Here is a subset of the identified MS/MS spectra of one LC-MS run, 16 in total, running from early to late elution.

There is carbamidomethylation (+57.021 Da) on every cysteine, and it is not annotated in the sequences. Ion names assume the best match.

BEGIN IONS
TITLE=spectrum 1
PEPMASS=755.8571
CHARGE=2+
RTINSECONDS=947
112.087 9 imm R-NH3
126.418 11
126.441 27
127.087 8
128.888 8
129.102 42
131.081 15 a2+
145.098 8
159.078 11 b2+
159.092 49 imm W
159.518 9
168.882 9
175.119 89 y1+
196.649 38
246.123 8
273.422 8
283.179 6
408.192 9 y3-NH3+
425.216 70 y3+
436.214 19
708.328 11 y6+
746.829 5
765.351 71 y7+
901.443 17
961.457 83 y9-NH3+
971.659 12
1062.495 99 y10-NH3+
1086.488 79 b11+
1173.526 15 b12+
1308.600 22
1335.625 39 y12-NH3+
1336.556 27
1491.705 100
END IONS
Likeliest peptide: SASWTGRGPGESYR
Est. probability: 90%
Cleavages seen: 6 of 13; From protein: beta-galactosidase (SMACR_06980, A0A8S8ZLJ7); Location: 882-895; Observed mass: 1509.700 Da

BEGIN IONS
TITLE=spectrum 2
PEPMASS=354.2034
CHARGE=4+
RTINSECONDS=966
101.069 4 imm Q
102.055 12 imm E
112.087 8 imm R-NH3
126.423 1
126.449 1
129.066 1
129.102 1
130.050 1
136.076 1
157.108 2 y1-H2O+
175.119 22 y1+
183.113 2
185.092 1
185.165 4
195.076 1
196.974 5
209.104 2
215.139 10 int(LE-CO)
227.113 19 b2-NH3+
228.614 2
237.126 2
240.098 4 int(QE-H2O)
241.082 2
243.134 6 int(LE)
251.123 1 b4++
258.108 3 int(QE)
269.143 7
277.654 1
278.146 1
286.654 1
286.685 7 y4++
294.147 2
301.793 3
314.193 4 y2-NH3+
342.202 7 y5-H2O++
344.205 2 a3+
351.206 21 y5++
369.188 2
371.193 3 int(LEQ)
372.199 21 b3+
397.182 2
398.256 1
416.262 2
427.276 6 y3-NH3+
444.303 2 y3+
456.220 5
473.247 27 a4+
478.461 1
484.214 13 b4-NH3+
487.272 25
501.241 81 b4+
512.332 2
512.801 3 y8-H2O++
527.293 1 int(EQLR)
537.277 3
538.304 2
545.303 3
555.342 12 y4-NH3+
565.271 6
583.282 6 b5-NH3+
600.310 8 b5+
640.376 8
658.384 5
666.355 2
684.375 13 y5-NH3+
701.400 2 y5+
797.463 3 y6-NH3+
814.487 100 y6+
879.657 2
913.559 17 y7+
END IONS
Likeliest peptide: SRQEVLEQLRR
Est. probability: 99%
Cleavages seen: 7 of 10; From protein: Endocytosis protein 3 (SMACR_01000, A0A8S8ZLS1); Location: 377-387; Observed mass: 1412.784 Da

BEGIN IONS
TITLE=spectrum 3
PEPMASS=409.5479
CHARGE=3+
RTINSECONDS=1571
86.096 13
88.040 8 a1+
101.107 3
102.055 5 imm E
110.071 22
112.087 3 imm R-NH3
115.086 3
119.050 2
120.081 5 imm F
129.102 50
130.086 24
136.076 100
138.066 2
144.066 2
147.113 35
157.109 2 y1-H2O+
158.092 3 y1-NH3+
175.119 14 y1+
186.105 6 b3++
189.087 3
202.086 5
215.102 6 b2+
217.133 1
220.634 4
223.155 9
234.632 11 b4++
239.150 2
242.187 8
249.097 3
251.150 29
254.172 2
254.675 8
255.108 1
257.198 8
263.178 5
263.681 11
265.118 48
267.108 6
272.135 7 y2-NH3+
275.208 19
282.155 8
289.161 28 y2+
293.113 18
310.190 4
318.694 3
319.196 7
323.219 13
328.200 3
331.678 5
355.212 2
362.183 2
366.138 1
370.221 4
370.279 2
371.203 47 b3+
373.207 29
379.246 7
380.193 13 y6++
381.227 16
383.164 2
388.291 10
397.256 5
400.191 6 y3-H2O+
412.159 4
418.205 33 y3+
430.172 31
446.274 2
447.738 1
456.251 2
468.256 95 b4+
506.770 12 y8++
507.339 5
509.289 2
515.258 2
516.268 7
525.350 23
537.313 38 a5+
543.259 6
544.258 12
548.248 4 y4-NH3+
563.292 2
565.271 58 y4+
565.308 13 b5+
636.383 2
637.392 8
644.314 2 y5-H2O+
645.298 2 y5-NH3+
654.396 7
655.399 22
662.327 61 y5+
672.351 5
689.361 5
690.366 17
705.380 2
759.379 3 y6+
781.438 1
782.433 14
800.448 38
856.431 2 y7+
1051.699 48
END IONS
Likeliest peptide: DVRPPPFENR
Est. probability: 99%
Cleavages seen: 8 of 9; From protein: mRNA-capping enzyme subunit beta (SMACR_08622, A0A8S8ZCB2); Location: 529-538; Observed mass: 1225.622 Da

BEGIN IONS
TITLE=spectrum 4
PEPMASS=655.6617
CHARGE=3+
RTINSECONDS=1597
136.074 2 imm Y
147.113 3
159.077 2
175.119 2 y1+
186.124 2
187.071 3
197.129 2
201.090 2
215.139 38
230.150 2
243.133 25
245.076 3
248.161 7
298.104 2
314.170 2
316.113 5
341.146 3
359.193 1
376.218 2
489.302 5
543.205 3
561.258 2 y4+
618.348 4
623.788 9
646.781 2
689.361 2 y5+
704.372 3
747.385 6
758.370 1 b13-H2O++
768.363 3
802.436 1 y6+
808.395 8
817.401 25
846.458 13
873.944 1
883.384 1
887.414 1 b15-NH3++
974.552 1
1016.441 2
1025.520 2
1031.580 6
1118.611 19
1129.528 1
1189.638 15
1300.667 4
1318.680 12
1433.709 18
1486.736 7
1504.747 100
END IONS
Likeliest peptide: YDASREELAQLKEQER
Est. probability: 90%
Cleavages seen: 4 of 15; From protein: DUF1014 domain protein (SMACR_00884, A0A8S8ZRQ0); Location: 199-214; Observed mass: 1963.963 Da

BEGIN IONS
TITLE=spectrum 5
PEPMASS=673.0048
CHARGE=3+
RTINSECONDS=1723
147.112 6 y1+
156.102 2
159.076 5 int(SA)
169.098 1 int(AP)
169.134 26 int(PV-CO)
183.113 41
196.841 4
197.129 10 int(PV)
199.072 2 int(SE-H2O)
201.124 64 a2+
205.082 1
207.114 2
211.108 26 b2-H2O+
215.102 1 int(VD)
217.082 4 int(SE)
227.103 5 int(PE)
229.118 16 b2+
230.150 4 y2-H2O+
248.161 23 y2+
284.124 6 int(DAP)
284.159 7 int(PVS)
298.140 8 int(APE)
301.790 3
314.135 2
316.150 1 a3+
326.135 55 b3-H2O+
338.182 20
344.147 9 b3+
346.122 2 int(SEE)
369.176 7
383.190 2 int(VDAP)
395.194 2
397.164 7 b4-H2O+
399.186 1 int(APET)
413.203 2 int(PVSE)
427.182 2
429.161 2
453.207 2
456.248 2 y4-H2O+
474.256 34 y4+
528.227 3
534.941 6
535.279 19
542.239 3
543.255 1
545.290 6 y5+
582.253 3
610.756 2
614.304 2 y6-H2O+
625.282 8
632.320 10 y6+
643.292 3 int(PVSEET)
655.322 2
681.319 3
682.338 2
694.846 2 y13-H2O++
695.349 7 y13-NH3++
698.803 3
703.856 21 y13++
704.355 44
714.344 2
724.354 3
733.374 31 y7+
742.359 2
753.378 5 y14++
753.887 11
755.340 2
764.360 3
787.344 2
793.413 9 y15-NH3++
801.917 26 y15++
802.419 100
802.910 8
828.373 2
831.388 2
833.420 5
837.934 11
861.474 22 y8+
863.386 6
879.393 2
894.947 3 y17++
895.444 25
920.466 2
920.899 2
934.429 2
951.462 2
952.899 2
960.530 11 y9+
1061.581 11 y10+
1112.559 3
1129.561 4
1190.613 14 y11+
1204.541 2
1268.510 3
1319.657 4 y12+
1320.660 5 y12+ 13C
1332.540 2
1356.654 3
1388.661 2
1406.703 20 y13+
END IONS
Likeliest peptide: EVDAPVSEETVKTSAPETK
Est. probability: 99%
Cleavages seen: 16 of 18; From protein: Uncharacterized protein (SMACR_03978, A0A8S9A0S3); Location: 435-453; Observed mass: 2015.993 Da

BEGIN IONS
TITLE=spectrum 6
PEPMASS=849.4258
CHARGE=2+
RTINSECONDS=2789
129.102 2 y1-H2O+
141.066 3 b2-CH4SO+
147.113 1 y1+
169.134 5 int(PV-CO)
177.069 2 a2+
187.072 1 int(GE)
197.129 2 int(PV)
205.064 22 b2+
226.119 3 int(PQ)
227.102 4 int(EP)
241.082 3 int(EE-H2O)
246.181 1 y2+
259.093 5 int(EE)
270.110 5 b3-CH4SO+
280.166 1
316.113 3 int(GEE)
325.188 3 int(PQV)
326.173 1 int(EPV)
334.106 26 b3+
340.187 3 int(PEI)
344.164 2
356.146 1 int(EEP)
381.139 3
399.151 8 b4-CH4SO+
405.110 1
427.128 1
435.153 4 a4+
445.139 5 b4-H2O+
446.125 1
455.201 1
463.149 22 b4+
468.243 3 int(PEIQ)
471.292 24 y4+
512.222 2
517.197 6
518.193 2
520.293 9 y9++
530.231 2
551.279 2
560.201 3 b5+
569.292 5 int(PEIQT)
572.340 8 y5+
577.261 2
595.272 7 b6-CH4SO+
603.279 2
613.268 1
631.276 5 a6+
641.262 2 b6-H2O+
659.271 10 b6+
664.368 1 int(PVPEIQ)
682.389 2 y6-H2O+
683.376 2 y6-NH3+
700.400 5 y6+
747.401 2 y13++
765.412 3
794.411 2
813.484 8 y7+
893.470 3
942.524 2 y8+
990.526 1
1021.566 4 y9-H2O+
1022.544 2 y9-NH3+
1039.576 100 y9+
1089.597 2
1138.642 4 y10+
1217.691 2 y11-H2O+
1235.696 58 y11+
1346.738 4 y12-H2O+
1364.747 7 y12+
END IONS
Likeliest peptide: M[Oxidation]GEEPVPEIQTPQVK
Est. probability: 99%
Cleavages seen: 12 of 14; From protein: Ribosomal protein L9 domain-containing protein (SMACR_12605, A0A8S8ZSF0); Location: 143-157; Observed mass: 1696.837 Da

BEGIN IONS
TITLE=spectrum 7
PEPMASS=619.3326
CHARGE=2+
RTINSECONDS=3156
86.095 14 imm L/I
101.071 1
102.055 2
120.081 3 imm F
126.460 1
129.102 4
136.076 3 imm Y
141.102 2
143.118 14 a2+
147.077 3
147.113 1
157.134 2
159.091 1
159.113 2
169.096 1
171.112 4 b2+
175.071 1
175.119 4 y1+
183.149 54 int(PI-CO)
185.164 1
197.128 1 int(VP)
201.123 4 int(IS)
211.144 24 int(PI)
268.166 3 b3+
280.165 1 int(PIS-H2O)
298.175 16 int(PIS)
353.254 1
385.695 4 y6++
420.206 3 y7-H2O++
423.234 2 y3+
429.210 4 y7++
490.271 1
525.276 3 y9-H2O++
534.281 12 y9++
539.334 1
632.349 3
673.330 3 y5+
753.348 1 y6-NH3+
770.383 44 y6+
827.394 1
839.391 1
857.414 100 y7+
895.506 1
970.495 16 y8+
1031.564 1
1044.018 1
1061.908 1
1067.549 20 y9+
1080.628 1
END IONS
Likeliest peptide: AVPISPSYFTR
Est. probability: 99%
Cleavages seen: 7 of 10; From protein: Small ribosomal subunit protein uS9m (SMACR_02672, A0A8S9A3G5); Location: 79-89; Observed mass: 1236.651 Da

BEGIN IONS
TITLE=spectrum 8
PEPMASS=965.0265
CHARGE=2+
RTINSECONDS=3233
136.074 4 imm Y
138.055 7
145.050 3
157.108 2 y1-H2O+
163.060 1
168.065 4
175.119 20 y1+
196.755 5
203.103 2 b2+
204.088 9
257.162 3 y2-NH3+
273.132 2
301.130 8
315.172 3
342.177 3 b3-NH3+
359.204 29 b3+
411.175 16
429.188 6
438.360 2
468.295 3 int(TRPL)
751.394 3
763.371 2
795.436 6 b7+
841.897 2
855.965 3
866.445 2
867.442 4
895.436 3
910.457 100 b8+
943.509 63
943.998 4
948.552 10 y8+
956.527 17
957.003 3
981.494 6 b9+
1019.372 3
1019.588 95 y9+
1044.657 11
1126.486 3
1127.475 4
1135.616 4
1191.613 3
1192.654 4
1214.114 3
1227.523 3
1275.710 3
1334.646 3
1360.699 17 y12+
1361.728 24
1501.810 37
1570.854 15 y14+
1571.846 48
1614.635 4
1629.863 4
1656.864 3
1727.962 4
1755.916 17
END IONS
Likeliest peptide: TTRPLPEDAPLYTSIVR
Est. probability: 90%
Cleavages seen: 7 of 16; From protein: Translocon-associated protein subunit alpha (SMACR_03217, A0A8S8ZYU1); Location: 89-105; Observed mass: 1928.038 Da

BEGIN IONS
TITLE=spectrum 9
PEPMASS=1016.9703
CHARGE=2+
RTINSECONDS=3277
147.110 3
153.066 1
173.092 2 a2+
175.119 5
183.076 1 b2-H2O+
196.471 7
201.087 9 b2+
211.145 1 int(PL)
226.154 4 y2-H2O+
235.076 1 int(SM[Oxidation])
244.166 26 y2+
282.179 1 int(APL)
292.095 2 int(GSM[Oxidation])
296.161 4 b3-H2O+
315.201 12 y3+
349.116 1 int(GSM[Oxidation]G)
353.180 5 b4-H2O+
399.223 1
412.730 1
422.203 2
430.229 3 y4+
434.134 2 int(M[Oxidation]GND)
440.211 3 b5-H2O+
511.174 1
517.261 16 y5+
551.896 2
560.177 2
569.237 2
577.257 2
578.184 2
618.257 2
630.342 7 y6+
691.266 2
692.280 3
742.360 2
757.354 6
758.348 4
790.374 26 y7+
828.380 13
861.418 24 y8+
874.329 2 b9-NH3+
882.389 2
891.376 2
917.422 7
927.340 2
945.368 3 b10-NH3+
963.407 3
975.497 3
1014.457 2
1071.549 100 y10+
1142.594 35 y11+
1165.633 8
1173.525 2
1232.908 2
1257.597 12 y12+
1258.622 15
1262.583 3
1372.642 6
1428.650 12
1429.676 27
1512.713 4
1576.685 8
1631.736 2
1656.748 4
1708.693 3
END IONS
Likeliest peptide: EALGSM[Oxidation]GNDAPLACLSDAPK
Est. probability: 99%
Cleavages seen: 11 of 19; From protein: Glutamate synthase [NADH] (SMACR_02431, A0A8S8ZNE8); Location: 547-566; Observed mass: 2031.926 Da

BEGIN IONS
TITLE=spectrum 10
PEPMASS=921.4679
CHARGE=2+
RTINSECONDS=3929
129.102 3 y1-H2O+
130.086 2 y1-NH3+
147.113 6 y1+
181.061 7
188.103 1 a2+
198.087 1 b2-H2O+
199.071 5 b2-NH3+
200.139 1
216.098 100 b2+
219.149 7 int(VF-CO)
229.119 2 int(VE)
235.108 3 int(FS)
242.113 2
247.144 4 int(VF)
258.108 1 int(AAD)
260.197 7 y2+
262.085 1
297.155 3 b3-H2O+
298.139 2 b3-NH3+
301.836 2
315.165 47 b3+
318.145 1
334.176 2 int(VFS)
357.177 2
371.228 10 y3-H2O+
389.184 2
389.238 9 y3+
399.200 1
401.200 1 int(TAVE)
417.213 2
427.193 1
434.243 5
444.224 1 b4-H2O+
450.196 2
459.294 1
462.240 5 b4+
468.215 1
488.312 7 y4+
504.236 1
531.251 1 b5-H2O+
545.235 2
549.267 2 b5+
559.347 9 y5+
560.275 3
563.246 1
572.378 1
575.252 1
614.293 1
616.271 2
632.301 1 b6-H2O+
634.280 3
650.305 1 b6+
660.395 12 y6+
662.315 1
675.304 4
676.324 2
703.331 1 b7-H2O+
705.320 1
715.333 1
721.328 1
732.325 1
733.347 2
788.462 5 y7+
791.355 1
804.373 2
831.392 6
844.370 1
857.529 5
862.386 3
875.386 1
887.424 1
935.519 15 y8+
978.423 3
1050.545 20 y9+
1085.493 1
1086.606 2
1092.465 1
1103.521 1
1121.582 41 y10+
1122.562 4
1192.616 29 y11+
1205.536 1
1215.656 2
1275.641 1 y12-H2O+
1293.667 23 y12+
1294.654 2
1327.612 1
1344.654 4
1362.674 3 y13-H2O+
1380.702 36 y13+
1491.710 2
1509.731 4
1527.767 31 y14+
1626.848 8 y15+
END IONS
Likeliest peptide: SQVFSTAADFQTAVEIK
Est. probability: 99%
Cleavages seen: 15 of 16; From protein: Iron-sulfur cluster biogenesis chaperone, mitochondrial (SMACR_03781, A0A8S8ZHR6); Location: 461-477; Observed mass: 1840.921 Da

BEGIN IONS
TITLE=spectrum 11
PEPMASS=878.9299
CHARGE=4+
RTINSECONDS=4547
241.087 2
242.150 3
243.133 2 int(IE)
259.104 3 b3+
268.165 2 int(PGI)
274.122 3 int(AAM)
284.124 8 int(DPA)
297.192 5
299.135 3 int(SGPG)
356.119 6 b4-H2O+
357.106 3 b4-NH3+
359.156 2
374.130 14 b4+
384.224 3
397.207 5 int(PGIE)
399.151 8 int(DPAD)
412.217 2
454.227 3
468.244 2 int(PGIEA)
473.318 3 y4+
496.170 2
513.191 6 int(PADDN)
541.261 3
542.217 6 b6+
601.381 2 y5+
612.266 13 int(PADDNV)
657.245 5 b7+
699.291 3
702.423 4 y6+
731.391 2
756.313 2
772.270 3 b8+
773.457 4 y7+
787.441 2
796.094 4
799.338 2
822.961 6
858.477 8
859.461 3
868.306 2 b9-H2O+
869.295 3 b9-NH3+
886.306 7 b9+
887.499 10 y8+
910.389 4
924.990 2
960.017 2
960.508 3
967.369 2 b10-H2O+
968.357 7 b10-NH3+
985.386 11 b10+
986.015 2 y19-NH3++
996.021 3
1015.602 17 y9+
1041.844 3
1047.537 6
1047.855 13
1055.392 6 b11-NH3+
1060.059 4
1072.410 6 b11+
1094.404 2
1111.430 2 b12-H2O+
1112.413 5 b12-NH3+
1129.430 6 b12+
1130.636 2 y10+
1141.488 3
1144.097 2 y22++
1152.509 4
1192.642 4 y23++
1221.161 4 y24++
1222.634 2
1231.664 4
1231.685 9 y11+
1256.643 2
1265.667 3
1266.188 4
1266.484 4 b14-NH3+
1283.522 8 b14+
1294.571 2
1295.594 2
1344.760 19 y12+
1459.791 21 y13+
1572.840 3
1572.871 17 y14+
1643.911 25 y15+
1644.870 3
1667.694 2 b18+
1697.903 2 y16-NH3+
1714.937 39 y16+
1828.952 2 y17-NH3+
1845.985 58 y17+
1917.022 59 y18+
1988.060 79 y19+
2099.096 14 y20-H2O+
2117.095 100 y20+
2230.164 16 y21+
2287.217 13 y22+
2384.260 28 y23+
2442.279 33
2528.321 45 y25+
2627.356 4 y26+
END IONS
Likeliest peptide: GNSDPADDNVSGPGIEAAMAALDLTDKNATQGLRK
Est. probability: 99%
Cleavages seen: 28 of 34; From protein: RNA 3'-terminal phosphate cyclase domain-containing protein (SMACR_01292, A0A8S8ZXJ5); Location: 398-432; Observed mass: 3511.690 Da

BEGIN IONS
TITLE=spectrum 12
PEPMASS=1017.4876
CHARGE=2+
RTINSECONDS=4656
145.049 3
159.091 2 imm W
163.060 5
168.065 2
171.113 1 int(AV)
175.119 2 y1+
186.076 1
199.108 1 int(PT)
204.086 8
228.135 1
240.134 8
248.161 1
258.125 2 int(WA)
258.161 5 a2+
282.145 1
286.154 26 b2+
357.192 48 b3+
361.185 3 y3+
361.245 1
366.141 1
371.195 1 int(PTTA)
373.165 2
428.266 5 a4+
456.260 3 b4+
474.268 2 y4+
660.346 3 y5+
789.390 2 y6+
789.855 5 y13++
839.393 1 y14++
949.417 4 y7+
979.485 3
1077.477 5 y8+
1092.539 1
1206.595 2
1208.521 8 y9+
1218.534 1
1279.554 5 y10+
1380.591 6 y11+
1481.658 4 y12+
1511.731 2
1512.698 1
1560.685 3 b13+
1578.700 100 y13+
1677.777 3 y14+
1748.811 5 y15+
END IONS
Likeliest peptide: VWAVPTTAMQCEWLGER
Est. probability: 99%
Cleavages seen: 14 of 16; From protein: Amine oxidase domain-containing protein (SMACR_02507, A0A8S8ZV60); Location: 164-180; Observed mass: 2032.961 Da

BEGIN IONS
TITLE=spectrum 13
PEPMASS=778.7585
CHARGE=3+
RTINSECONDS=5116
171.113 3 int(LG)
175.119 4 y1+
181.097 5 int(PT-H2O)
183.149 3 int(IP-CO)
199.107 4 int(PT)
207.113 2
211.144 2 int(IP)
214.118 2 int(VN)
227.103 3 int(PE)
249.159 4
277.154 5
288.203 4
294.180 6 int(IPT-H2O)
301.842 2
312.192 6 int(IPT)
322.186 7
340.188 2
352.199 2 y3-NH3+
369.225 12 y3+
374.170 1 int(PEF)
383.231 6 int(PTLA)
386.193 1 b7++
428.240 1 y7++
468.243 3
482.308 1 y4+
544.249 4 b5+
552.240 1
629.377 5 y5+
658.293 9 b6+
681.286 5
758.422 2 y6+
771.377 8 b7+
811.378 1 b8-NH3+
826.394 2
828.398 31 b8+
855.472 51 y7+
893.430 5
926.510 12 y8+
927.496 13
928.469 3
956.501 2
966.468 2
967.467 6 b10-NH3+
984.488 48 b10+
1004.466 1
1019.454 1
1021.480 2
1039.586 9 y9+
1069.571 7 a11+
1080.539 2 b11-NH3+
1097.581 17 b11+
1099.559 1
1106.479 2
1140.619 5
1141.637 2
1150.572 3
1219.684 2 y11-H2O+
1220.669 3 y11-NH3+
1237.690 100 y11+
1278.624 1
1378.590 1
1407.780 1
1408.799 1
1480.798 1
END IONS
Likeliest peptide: HGSYVNLGVGIPTLAPEFLPPR
Est. probability: 99%
Cleavages seen: 14 of 21; From protein: Succinyl-CoA:3-ketoacid-coenzyme A transferase (SMACR_03604, A0A8S9A2P8); Location: 356-377; Observed mass: 2333.254 Da

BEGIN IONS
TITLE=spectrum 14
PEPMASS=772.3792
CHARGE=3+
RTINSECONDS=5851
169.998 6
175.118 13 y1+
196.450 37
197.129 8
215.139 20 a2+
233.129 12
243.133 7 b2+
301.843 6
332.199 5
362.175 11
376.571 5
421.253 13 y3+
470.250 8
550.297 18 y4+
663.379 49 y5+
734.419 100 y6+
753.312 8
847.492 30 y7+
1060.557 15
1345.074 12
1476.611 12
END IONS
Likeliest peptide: ELPYTTETGEAEM[Oxidation]IALEFVR
Est. probability: 90%
Cleavages seen: 7 of 19; From protein: COP9 signalosome complex subunit 6 (SMACR_07365, A0A8S8ZQD8); Location: 195-214; Observed mass: 2314.116 Da

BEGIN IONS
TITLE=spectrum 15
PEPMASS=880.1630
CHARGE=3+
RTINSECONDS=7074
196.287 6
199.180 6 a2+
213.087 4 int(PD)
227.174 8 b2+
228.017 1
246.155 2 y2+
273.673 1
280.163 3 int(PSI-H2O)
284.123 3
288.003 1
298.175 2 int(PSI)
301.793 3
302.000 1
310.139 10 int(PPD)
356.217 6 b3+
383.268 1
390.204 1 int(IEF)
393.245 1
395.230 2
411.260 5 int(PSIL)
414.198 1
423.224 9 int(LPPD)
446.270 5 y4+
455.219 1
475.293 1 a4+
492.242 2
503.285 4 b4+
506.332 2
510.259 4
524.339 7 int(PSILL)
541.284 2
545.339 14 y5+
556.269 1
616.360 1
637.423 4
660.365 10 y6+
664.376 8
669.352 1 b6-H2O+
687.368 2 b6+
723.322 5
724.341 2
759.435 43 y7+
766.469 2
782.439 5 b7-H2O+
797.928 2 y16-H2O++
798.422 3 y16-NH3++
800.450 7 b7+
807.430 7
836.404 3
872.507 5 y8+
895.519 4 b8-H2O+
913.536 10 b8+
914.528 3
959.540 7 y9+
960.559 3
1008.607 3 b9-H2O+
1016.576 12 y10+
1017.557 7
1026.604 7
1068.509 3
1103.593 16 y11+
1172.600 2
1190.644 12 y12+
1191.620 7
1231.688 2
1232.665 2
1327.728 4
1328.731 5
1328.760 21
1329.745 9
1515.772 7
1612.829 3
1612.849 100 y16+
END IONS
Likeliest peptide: LIEFPSILLPPDISSGSIVDVTVAR
Est. probability: 99%
Cleavages seen: 17 of 24; From protein: Chitin biosynthesis protein CHS5 (SMACR_05204, A0A8S8ZQU9); Location: 24-48; Observed mass: 2637.467 Da

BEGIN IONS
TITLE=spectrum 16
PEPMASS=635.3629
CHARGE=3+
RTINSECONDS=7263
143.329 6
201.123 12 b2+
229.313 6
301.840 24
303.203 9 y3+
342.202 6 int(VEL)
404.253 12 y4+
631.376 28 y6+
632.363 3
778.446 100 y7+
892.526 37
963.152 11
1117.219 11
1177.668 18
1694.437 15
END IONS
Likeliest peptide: LSSVELVGDLLFNLTGVK
Est. probability: 90%
Cleavages seen: 5 of 17; From protein: eIF-2-alpha kinase activator GCN1 (SMACR_07644, A0A8S8ZWV6); Location: 1825-1842; Observed mass: 1903.067 Da

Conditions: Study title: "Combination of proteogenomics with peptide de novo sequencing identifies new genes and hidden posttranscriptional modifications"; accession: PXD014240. The sample under study is from Sordaria macrospora. Conditions of this sample: strain: R19027 (wild type); genotype: wild type; genome: PRJNA391581; material: mycelium; time: 7 days; medium: BMM liquid medium; method: trypsin digestion, pH 8. Cleavage enzyme: trypsin.